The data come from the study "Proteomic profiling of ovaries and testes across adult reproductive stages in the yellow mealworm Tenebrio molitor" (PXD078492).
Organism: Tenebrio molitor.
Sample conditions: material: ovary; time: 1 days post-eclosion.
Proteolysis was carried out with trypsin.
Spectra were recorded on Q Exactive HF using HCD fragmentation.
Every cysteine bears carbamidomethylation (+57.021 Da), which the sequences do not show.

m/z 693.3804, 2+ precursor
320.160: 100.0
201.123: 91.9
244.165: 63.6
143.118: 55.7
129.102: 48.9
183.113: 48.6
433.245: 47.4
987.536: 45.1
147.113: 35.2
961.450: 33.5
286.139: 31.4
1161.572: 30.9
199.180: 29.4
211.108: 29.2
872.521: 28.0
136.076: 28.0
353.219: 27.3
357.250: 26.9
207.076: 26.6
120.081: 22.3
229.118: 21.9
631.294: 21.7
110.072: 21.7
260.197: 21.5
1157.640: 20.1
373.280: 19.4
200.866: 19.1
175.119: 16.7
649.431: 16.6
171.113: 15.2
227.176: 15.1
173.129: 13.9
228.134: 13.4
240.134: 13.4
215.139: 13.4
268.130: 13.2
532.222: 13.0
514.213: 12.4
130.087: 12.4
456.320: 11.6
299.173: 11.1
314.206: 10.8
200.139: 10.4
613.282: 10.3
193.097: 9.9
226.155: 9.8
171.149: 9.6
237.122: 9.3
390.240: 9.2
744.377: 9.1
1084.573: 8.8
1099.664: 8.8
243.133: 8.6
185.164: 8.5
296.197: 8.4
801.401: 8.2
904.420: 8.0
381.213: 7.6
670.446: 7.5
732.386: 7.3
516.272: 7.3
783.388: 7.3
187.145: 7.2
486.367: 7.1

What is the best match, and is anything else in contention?
* EVGIDSDTIVLPK | confident

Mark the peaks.
y1-H2O 129.10, y1-NH3 130.09, y1 147.11, a2 201.12, b2-H2O 211.11, y2-H2O 226.16, b2 229.12, y2 244.17, b3-H2O 268.13, b3 286.14, internal TIV-H2O 296.20, internal TIV 314.21, y3 357.25, b4-H2O 381.21, y4 456.32, y6 670.45, y9 987.54, y11 1157.64

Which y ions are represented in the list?
y1, y2, y3, y4, y6, y9 and y11.

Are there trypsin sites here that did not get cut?
The peptide contains none.